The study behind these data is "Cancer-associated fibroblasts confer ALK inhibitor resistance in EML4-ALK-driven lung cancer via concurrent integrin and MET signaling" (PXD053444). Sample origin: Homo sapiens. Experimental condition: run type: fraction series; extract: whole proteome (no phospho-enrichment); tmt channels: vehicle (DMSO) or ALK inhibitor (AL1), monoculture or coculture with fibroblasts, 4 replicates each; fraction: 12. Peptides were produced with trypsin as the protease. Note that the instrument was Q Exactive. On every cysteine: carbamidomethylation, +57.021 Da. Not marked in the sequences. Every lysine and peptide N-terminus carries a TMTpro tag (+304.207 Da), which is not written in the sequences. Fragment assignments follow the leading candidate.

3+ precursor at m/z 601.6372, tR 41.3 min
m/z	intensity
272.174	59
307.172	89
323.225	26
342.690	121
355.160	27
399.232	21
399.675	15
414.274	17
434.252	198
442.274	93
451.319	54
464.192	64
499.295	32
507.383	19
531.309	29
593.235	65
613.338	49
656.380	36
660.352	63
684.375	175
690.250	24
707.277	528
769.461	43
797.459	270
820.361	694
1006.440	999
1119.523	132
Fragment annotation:
b3++ 307.172
b4++ 342.690
b5++ 399.232
a1 414.274
b1 442.274
y3 464.192
b2 499.295
y4 593.235
b3 613.338
a4 656.380
b4 684.375
y5-NH3 690.250
y5 707.277
a5 769.461
b5 797.459
y6 820.361
y7 1006.440
y8 1119.523
Hits:
* HGNALWLNEREC - 0.99
PTMs: only the fixed ones
Formula: C71[13C]7H120N22[15N]2O23S
Explained intensity: 88%
Backbone bonds with an ion: 9 of 11
Protein match: Propionyl-CoA carboxylase alpha chain, mitochondrial (PCCA, P05165)
Location: 279-290
Organism: Homo sapiens
Cleavage: one end was not made by the enzyme
Order not shown by the fragments: R10-C12